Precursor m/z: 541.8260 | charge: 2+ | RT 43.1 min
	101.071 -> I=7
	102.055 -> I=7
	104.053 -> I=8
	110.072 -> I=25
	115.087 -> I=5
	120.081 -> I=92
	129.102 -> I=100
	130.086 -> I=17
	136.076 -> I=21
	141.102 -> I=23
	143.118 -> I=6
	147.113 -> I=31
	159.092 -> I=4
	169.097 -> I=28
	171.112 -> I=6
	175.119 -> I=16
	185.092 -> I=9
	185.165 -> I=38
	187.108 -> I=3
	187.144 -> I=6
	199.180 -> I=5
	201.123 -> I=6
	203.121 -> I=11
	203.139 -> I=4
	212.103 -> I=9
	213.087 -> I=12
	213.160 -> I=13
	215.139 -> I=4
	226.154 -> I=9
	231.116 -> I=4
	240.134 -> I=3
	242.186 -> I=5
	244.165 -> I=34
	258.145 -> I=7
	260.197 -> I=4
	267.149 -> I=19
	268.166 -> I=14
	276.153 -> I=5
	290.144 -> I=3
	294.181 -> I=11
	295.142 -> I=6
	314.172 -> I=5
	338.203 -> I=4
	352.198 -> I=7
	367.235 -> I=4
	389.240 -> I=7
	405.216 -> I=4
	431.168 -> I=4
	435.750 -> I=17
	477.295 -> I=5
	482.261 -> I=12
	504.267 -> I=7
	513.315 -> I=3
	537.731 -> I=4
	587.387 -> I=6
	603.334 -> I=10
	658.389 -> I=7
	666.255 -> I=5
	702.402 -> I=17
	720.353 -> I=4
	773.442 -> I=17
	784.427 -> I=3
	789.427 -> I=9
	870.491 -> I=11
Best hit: VLPAVVDIEK - almost certain, 99%
Precursor mass error: -0.8 ppm
Matched intensity: 42%
Bonds covered: 8 of 9
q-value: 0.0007
Residues the ladder does not order: V1-L2
Annotation:
	101.071 -> I=7 "?"
	102.055 -> I=7 "imm E"
	104.053 -> I=8 "?"
	110.072 -> I=25 "?"
	115.087 -> I=5 "?"
	120.081 -> I=92 "?"
	129.102 -> I=100 "y1-H2O"
	130.086 -> I=17 "y1-NH3"
	136.076 -> I=21 "?"
	141.102 -> I=23 "?"
	143.118 -> I=6 "?"
	147.113 -> I=31 "y1"
	159.092 -> I=4 "?"
	169.097 -> I=28 "?"
	171.112 -> I=6 "?"
	175.119 -> I=16 "?"
	185.092 -> I=9 "?"
	185.165 -> I=38 "a2"
	187.108 -> I=3 "?"
	187.144 -> I=6 "?"
	199.180 -> I=5 "?"
	201.123 -> I=6 "?"
	203.121 -> I=11 "?"
	203.139 -> I=4 "?"
	212.103 -> I=9 "?"
	213.087 -> I=12 "?"
	213.160 -> I=13 "b2"
	215.139 -> I=4 "?"
	226.154 -> I=9 "?"
	231.116 -> I=4 "?"
	240.134 -> I=3 "?"
	242.186 -> I=5 "?"
	244.165 -> I=34 "?"
	258.145 -> I=7 "y2-H2O"
	260.197 -> I=4 "?"
	267.149 -> I=19 "?"
	268.166 -> I=14 "internal PAV"
	276.153 -> I=5 "y2"
	290.144 -> I=3 "?"
	294.181 -> I=11 "?"
	295.142 -> I=6 "?"
	314.172 -> I=5 "internal VVD"
	338.203 -> I=4 "?"
	352.198 -> I=7 "?"
	367.235 -> I=4 "internal PAVV"
	389.240 -> I=7 "y3"
	405.216 -> I=4 "?"
	431.168 -> I=4 "?"
	435.750 -> I=17 "y8^2"
	477.295 -> I=5 "?"
	482.261 -> I=12 "internal PAVVD"
	504.267 -> I=7 "y4"
	513.315 -> I=3 "?"
	537.731 -> I=4 "?"
	587.387 -> I=6 "?"
	603.334 -> I=10 "y5"
	658.389 -> I=7 "?"
	666.255 -> I=5 "?"
	702.402 -> I=17 "y6"
	720.353 -> I=4 "?"
	773.442 -> I=17 "y7"
	784.427 -> I=3 "?"
	789.427 -> I=9 "?"
	870.491 -> I=11 "y8"

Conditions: Species: Homo sapiens. The peptides come from proteins digested with trypsin. Run on Q Exactive, fragmented with HCD.